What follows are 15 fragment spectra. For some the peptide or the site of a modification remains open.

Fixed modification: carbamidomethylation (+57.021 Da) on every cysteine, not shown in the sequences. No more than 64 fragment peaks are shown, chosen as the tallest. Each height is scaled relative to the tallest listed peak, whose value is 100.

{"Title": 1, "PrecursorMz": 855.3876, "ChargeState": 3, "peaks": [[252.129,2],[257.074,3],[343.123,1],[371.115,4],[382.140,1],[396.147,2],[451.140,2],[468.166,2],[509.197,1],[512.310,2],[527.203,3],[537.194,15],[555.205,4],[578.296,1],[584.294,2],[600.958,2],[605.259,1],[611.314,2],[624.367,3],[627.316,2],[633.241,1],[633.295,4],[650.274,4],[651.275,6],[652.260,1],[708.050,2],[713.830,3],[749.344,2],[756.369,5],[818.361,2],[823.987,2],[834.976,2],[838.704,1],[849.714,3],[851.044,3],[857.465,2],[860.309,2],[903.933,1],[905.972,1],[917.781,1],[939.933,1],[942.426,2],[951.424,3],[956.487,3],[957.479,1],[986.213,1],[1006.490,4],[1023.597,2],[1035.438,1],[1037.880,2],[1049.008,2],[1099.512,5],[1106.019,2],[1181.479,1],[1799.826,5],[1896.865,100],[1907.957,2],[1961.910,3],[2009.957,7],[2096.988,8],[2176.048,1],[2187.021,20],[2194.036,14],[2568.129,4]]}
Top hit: (+26)-DDNPSLPPFERPEAEAMCTSFK
Chance of being right: 0.35
Other contenders: other, probability 0.65
Ions assigned: {"b2": 257.074, "a3": 343.123, "b3": 371.115, "b4-NH3": 451.140, "b4": 468.166, "b5-H2O": 537.194, "b5": 555.205, "b6-H2O": 650.274, "b6-NH3": 651.275, "y12++": 713.830, "int(PFERPE)": 756.369, "p-NH3+++": 849.714, "y16-H2O++": 939.933, "y18++": 1049.008, "y15": 1799.826, "y16": 1896.865, "y17": 2009.957, "y18": 2096.988, "y19-H2O": 2176.048, "y19": 2194.036}

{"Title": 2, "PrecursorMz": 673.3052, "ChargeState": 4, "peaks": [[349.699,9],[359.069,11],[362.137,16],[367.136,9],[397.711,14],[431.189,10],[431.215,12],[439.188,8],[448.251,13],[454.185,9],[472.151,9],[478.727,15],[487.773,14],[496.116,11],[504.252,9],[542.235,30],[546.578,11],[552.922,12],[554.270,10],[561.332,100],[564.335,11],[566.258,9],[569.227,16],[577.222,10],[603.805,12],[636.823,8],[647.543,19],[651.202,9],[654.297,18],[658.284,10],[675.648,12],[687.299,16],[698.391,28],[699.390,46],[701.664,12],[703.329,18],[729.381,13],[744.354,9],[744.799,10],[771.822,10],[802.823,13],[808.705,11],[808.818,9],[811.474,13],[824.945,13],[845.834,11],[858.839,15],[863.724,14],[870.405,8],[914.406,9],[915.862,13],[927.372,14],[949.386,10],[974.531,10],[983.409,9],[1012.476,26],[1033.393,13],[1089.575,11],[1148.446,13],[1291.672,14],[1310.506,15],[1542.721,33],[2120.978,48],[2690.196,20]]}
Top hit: TMEAHPYSTMHNSNN(deam)YLHLSVSR
Chance of being right: 0.55
Other contenders: TMEAHPYSTMHN(deam)SNNYLHLSVSR, probability 0.30; other, probability 0.15
Positional isomers that this scan does not fully resolve.
Ions assigned under the best match: {"y6++": 349.699, "b3": 362.137, "y4": 448.251, "y8++": 487.773, "y5": 561.332, "y11-H2O++": 636.823, "y6": 698.391, "y7": 811.474, "b15++": 858.839, "y22+++": 863.724, "y8": 974.531, "y17++": 1012.476, "y9": 1089.575, "y18": 2120.978, "p": 2690.196}

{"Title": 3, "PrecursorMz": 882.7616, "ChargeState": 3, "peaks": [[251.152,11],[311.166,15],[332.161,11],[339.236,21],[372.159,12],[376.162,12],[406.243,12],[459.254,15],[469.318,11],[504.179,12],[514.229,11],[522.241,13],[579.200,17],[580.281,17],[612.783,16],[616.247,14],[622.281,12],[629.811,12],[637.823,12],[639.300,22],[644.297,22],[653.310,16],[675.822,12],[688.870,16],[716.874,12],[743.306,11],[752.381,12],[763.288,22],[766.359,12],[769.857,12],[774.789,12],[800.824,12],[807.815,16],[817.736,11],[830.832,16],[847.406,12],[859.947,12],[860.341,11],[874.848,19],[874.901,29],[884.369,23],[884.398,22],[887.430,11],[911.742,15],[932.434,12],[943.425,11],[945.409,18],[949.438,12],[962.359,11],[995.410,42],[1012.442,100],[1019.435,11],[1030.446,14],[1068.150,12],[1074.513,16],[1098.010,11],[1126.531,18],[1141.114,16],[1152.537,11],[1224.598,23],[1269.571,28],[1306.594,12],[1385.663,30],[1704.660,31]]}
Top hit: unassigned

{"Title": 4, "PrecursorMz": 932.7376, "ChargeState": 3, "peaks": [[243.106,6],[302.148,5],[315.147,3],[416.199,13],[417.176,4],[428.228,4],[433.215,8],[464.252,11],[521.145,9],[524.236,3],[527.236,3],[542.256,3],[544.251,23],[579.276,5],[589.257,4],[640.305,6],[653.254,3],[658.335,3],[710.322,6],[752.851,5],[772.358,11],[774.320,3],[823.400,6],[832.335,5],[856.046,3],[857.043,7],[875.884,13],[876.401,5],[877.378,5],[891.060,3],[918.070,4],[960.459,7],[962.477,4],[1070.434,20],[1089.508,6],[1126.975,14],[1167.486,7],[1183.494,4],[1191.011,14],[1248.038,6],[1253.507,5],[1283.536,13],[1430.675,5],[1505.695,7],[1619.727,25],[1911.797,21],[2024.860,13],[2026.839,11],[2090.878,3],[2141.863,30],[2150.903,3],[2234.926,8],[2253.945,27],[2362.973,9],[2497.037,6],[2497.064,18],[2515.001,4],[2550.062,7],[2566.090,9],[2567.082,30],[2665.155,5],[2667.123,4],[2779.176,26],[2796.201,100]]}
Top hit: MVANQLDNCMN(deam)GQMVEHLMDSVMK
Chance of being right: 0.95
Modified residues: deamidation on N11
Formula: C112H186N32O39S6
Backbone bonds with an ion: 16 of 23
Residues whose order the peaks leave open: N8-C9, G12-V15, S21-K24
Ions assigned: {"b3": 302.148, "b4": 416.199, "y4": 464.252, "int(DNCM)": 521.145, "b5-NH3": 527.236, "b5": 544.251, "y5": 579.276, "b6-NH3": 640.305, "y6": 710.322, "y13++": 752.851, "b7": 772.358, "y7": 823.400, "y15++": 875.884, "y8": 960.459, "y18++": 1070.434, "y9": 1089.508, "y19++": 1126.975, "y20++": 1191.011, "y21++": 1248.038, "y22++": 1283.536, "y12-NH3": 1430.675, "y14": 1619.727, "y17": 2024.860, "y19-H2O": 2234.926, "y20-H2O": 2362.973, "y22": 2566.090, "y23": 2665.155, "p": 2796.201}

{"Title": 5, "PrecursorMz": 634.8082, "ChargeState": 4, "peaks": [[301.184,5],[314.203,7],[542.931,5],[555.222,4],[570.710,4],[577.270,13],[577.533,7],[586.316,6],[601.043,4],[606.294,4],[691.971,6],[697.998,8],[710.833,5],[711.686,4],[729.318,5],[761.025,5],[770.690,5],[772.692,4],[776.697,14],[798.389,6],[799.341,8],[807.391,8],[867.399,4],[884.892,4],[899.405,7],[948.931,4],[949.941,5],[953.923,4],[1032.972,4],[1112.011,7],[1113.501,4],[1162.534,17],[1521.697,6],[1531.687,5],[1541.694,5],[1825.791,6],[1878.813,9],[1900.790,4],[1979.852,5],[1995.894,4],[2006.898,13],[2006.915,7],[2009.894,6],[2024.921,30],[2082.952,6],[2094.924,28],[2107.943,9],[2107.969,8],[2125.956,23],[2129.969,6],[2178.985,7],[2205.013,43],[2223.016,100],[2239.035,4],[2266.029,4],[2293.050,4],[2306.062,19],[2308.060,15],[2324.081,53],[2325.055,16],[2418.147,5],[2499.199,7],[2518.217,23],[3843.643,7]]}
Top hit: VLTPTQVMNRPSSISWDGLDPGK plus a calcium ion in place of two protons (+37.947 Da), site not determined
Chance of being right: 0.40
Other contenders: other, probability 0.60
Ions assigned: {"y3": 301.184, "b3": 314.203, "y6": 586.316, "y16++": 899.405, "y17++": 948.931, "y20++": 1112.011, "y21++": 1162.534, "y17-H2O": 1878.813, "y18-H2O": 2006.915, "y18": 2024.921, "y19-H2O": 2107.943, "y19": 2125.956, "y20-H2O": 2205.013, "y20": 2223.016, "y21-H2O": 2306.062, "y21": 2324.081}

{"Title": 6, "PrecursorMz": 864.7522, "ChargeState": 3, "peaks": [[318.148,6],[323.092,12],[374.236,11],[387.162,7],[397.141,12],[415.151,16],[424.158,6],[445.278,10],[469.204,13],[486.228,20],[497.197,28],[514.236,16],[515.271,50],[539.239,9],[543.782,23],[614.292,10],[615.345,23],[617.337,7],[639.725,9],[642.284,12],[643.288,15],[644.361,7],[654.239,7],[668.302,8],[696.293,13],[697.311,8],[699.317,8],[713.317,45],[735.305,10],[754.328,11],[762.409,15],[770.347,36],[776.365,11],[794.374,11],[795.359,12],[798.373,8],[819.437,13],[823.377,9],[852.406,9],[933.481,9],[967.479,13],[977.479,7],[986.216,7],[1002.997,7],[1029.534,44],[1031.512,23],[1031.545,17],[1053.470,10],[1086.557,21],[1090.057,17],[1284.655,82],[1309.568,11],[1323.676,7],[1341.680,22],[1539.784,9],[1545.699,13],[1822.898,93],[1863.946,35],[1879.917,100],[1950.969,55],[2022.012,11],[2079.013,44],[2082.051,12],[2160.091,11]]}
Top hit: GNDGAVGAAGP(ox)P(ox)GPTGPTGPP(ox)GFP(ox)GAVGAK
Chance of being right: 0.65
Other contenders: GNDGAVGAAGPP(ox)GP(ox)TGPTGPP(ox)GFP(ox)GAVGAK, probability 0.05; other, probability 0.30
Positional isomers that this scan does not fully resolve.
Ions assigned under the best match: {"y4": 374.236, "a5": 387.162, "b5-H2O": 397.141, "b5": 415.151, "y5": 445.278, "b6-NH3": 497.197, "y11++": 515.271, "y12++": 543.782, "a8": 614.292, "y7": 615.345, "b8": 642.284, "b9-NH3": 696.293, "b9": 713.317, "y8": 762.409, "b10": 770.347, "y9": 819.437, "y22-NH3++": 967.479, "y23-NH3++": 1002.997, "y11": 1029.534, "b13": 1053.470, "y12": 1086.557, "y14": 1284.655, "y15-H2O": 1323.676, "y15": 1341.680, "y17": 1539.784, "b19-H2O": 1545.699, "y20": 1822.898, "y21": 1879.917, "y22": 1950.969, "y23": 2022.012, "y24": 2079.013, "y25-H2O": 2160.091}

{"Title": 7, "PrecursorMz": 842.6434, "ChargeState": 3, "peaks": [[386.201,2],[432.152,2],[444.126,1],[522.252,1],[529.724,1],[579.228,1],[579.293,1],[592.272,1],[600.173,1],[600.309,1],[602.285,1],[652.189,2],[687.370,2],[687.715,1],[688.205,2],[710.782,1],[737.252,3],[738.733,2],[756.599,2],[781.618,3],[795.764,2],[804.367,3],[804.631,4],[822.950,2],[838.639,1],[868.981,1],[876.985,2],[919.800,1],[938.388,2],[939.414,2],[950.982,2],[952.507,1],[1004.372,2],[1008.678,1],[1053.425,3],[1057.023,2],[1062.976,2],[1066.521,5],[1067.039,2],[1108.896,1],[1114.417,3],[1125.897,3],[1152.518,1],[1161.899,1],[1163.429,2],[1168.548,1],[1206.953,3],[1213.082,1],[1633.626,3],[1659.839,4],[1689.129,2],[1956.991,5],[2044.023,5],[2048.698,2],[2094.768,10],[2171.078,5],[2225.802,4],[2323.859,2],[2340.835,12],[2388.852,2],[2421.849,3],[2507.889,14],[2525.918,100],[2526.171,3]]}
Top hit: NADMSEDMQQDAVDCATQAMEK, carrying a calcium ion in place of two protons (+37.947 Da) at an undetermined site
Chance of being right: 0.40
Other contenders: other, probability 0.60
Ions assigned: {"b4": 432.152, "y21+++": 804.631, "y17++": 1004.372, "y9": 1053.425, "y10": 1152.518, "y20-H2O++": 1161.899, "b18": 2048.698, "y18": 2094.768, "y19": 2225.802, "y20": 2340.835, "p": 2525.918}

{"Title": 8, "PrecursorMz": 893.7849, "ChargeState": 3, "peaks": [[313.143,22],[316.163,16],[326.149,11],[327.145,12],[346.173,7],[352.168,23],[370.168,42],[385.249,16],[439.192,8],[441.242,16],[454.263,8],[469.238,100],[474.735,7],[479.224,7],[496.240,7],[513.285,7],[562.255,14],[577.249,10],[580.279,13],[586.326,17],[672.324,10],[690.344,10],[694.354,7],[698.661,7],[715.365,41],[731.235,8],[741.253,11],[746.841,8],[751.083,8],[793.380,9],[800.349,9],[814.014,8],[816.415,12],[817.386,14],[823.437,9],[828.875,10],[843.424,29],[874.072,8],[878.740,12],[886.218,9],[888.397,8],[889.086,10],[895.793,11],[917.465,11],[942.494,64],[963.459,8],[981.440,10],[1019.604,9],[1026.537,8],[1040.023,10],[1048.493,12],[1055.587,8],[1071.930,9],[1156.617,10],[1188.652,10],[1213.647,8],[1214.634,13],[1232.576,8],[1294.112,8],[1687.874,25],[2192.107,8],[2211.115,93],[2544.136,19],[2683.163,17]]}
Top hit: (+26)-AGGTGVPAFYTPTGYGTLVQEGGSPIR
Chance of being right: 0.40
Other contenders: other, probability 0.60
Ions assigned: {"b4": 313.143, "int(PAF)": 316.163, "b5": 370.168, "y3": 385.249, "a6": 441.242, "b6": 469.238, "int(PAFY)": 479.224, "y6": 586.326, "y7": 715.365, "y16++": 816.415, "y8": 843.424, "y9": 942.494, "b11": 1048.493, "y10": 1055.587, "y11": 1156.617, "y12": 1213.647, "y21": 2211.115}

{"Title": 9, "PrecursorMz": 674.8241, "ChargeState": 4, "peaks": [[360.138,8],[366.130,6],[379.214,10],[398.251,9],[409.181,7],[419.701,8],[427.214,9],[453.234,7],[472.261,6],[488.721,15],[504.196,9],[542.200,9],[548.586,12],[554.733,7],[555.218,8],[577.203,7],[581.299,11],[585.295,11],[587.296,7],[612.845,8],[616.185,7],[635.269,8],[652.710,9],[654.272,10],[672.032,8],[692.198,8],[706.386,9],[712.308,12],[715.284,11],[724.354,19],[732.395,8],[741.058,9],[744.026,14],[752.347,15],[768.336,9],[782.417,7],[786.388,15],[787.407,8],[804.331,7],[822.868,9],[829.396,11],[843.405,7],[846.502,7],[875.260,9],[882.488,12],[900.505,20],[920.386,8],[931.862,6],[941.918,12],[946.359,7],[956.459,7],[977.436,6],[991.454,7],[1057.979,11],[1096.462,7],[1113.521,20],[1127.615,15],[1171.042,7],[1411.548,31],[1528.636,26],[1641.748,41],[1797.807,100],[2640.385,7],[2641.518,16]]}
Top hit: ILEDLDSLGVLVCYMHN(deam)HNHSTK
Chance of being right: 0.35
Other contenders: ILEDLDSLGVLVCYMHNHN(deam)HSTK, probability 0.35; other, probability 0.30
Positional isomers that this scan does not fully resolve.
Ions assigned under the best match: {"y7++": 419.701, "b4-H2O": 453.234, "int(HN(deam)HN)": 504.196, "y10++": 635.269, "y11++": 715.284, "b7": 786.388, "y19++": 1113.521, "y20++": 1171.042, "y11-H2O": 1411.548, "y12": 1528.636, "y13": 1641.748, "y15": 1797.807}

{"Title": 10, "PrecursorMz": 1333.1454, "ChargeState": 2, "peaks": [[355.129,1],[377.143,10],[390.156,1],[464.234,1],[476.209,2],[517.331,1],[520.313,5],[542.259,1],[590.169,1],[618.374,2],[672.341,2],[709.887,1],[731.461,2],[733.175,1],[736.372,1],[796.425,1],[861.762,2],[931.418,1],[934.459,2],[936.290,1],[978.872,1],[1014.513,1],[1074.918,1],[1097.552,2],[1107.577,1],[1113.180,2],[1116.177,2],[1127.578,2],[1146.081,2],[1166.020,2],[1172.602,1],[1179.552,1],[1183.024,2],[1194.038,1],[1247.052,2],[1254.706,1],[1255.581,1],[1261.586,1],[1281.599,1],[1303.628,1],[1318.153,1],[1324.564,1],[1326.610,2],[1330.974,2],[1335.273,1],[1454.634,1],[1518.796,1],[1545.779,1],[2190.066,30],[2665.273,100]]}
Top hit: NDFVPVFESSSN(deam)SM(ox)TFQIVTGLTK
Chance of being right: 0.75
Other contenders: other, probability 0.25
Ions assigned: {"b3": 377.143, "b4": 476.209, "y6": 618.374, "b6": 672.341, "y7": 731.461, "b8-NH3": 931.418, "b12": 1324.564, "y20": 2190.066}

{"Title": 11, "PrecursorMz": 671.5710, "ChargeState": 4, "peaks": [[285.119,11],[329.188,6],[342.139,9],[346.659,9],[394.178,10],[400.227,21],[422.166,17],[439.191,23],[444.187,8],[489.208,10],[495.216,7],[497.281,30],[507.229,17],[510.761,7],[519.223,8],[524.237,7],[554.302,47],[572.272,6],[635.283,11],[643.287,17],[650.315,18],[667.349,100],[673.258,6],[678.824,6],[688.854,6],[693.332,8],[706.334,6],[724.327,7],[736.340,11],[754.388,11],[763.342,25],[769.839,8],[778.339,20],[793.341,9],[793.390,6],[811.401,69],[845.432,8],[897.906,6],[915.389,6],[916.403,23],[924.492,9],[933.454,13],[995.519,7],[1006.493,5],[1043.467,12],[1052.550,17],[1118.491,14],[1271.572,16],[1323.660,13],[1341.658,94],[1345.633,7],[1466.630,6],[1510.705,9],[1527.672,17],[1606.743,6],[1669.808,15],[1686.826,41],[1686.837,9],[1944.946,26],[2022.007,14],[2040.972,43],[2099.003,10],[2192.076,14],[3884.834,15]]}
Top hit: GFP(ox)GNPGPP(ox)GSP(ox)GAAGHQGAIGSP(ox)GPAGPR
Chance of being right: 0.25
Other contenders: other, probability 0.75
Ions assigned: {"int(P(ox)GN)": 285.119, "y3": 329.188, "y4": 400.227, "int(P(ox)GNPG)": 439.191, "b5": 489.208, "y5": 497.281, "int(P(ox)GAAGH)": 507.229, "y6": 554.302, "b7": 643.287, "y7-NH3": 650.315, "y7": 667.349, "y8": 754.388, "y9-H2O": 793.390, "y9": 811.401, "y10": 924.492, "y11": 995.519, "y12": 1052.550, "y19-NH3": 1669.808, "y19": 1686.826, "y23": 2040.972}

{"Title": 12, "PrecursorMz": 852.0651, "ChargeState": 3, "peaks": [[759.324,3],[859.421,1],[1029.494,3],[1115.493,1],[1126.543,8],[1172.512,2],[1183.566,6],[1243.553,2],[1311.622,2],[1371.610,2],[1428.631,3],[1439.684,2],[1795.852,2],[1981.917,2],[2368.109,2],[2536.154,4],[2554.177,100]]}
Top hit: GESGNKGEP(ox)GSVGAQGPP(ox)GPSGEEGKR
Chance of being right: 0.35
Other contenders: other, probability 0.65
Ions assigned: {"b8": 759.324, "y8": 859.421, "y10": 1029.494, "b12": 1115.493, "y11": 1126.543, "b13": 1172.512, "y12": 1183.566, "b14": 1243.553, "y13": 1311.622, "b15": 1371.610, "b16": 1428.631, "y15": 1439.684, "y19": 1795.852, "y21": 1981.917, "y25": 2368.109, "p": 2554.177}

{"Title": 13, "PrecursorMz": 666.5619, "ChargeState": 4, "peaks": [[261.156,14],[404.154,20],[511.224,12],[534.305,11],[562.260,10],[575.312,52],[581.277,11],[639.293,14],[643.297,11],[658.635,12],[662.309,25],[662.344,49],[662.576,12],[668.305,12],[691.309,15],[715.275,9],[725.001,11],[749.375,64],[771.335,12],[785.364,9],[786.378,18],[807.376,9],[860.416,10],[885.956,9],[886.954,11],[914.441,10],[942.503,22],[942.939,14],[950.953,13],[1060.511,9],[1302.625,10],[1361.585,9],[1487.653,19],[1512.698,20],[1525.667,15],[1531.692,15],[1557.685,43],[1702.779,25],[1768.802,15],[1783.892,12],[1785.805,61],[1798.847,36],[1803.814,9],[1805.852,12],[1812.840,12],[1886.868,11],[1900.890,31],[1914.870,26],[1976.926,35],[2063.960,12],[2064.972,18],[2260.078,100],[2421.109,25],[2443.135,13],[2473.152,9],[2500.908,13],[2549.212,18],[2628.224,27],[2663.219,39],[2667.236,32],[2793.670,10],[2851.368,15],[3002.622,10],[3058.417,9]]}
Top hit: DKCPVYPTELVFALDQSSGITER + a calcium ion in place of two protons (+37.947 Da) (site open)
Chance of being right: 0.40
Other contenders: other, probability 0.60
Ions assigned: {"b3": 404.154, "y5": 575.312, "p-NH3++++": 662.309, "y6": 662.344, "y7": 749.375, "y8-NH3": 860.416, "y17++": 950.953, "b11": 1302.625, "y12": 1361.585, "y15": 1702.779, "b15-H2O": 1768.802, "y16-H2O": 1785.805, "y16": 1803.814, "a16": 1886.868, "y17": 1900.890, "b16": 1914.870, "y18": 2063.960, "y18 isotope": 2064.972, "y20": 2260.078, "p": 2663.219}

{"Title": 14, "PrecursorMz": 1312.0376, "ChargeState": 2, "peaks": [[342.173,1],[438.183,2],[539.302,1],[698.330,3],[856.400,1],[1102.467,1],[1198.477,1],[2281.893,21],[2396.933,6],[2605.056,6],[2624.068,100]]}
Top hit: NLNPVCGTDMNTYSN(deam)ECTLCMK
Chance of being right: 0.40
Other contenders: NLNPVCGTDMN(deam)TYSNECTLCMK, probability 0.40; other, probability 0.20
Positional isomers that this scan does not fully resolve.
Ions assigned under the best match: {"y3": 438.183, "b6": 698.330, "b8": 856.400, "b10": 1102.467, "y20++": 1198.477, "y19": 2281.893}

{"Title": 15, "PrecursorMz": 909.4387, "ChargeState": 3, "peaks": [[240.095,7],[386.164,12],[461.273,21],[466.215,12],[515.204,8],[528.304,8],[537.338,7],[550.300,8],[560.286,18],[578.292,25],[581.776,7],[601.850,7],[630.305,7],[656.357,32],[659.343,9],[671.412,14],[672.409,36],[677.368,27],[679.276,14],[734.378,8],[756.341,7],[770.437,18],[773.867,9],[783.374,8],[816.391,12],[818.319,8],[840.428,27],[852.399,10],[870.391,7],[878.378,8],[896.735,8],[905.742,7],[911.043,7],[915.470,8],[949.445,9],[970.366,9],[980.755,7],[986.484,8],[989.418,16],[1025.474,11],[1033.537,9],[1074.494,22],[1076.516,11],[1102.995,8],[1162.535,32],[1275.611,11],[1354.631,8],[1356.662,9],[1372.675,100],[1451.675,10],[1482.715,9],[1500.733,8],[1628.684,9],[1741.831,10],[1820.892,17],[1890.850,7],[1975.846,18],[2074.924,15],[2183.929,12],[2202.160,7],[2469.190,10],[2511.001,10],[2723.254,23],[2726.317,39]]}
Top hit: YVW(ox)LVYEQEQPLSCDEPILSNK
Chance of being right: 0.35
Other contenders: other, probability 0.65
Ions assigned: {"int(QEQ)": 386.164, "y4": 461.273, "a4": 550.300, "b4-H2O": 560.286, "b4": 578.292, "y10++": 581.776, "b5-H2O": 659.343, "y6": 671.412, "b5": 677.368, "b6": 840.428, "y8": 915.470, "y17++": 1025.474, "y10": 1162.535, "y11": 1275.611, "b10": 1354.631, "y12": 1372.675, "b11": 1451.675, "y13-H2O": 1482.715, "y13": 1500.733}

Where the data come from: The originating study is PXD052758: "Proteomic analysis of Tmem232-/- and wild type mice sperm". organism=Mus musculus. Digestion of the proteins employed trypsin. Spectra from timsTOF Pro. Where isotope peaks gave a fragment's charge, it was converted to its singly charged m/z.